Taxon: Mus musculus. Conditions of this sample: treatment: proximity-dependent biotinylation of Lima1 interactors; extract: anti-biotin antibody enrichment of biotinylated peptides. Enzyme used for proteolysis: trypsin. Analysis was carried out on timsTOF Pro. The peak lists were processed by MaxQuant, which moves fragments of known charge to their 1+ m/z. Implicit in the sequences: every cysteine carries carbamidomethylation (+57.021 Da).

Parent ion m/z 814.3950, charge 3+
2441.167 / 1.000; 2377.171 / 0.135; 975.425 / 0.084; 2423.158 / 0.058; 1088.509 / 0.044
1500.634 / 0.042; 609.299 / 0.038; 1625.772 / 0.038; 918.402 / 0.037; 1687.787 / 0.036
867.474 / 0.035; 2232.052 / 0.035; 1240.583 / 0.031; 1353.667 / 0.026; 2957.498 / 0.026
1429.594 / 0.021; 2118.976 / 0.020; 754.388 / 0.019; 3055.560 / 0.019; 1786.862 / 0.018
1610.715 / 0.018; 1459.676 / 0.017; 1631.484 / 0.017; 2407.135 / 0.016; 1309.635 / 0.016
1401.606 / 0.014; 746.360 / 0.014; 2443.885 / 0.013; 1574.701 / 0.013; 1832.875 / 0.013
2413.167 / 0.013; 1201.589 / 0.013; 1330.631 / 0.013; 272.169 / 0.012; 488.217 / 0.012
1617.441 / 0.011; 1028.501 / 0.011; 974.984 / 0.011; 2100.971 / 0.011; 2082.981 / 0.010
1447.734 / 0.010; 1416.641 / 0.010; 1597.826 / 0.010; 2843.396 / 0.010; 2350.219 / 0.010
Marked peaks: none
Proposed peptide: unassigned
Precursor neutral mass: 2440.163 Da